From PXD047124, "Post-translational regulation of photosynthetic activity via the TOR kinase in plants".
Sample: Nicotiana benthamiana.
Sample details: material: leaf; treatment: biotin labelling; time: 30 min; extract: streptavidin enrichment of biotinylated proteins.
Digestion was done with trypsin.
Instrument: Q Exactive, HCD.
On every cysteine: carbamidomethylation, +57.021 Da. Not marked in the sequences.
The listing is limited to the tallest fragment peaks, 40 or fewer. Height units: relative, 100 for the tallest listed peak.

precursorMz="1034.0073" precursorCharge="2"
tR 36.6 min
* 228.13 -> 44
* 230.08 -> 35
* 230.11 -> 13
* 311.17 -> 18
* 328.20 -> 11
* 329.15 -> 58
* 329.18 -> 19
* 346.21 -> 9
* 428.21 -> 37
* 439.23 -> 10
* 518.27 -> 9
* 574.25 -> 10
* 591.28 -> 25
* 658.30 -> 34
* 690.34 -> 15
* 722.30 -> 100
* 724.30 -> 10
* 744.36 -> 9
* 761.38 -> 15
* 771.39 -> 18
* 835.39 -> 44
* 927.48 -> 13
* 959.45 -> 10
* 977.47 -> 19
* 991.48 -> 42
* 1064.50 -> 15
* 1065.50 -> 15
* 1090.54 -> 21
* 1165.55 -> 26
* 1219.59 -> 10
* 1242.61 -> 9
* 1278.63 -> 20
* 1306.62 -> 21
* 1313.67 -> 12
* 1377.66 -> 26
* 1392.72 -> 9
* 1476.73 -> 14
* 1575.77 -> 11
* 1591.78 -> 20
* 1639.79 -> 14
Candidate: DNVVYVASEVGVLPM[+15.9949]DESK (90%)
Mods: oxidation on M15 | Calculated monoisotopic mass: 2065.9878 Da | Precursor mass error: +5.9 ppm | Share of listed intensity explained: 68% | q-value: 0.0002 | Neutral mass: 2066.000 Da
Peaks accounted for:
* 228.13 -> 44 = unassigned
* 230.08 -> 35 = b2
* 230.11 -> 13 = unassigned
* 311.17 -> 18 = unassigned
* 328.20 -> 11 = unassigned
* 329.15 -> 58 = b3
* 329.18 -> 19 = unassigned
* 346.21 -> 9 = unassigned
* 428.21 -> 37 = b4
* 439.23 -> 10 = unassigned
* 518.27 -> 9 = unassigned
* 574.25 -> 10 = b5-17
* 591.28 -> 25 = b5
* 658.30 -> 34 = y6-64
* 690.34 -> 15 = b6
* 722.30 -> 100 = y6
* 724.30 -> 10 = unassigned
* 744.36 -> 9 = b7-17
* 761.38 -> 15 = b7
* 771.39 -> 18 = y7-64
* 835.39 -> 44 = y7
* 927.48 -> 13 = y9-64
* 959.45 -> 10 = b9-18
* 977.47 -> 19 = unassigned
* 991.48 -> 42 = y9
* 1064.50 -> 15 = unassigned
* 1065.50 -> 15 = unassigned
* 1090.54 -> 21 = y10
* 1165.55 -> 26 = unassigned
* 1219.59 -> 10 = y11
* 1242.61 -> 9 = y12-64
* 1278.63 -> 20 = unassigned
* 1306.62 -> 21 = y12
* 1313.67 -> 12 = y13-64
* 1377.66 -> 26 = y13
* 1392.72 -> 9 = unassigned
* 1476.73 -> 14 = y14
* 1575.77 -> 11 = unassigned
* 1591.78 -> 20 = unassigned
* 1639.79 -> 14 = y15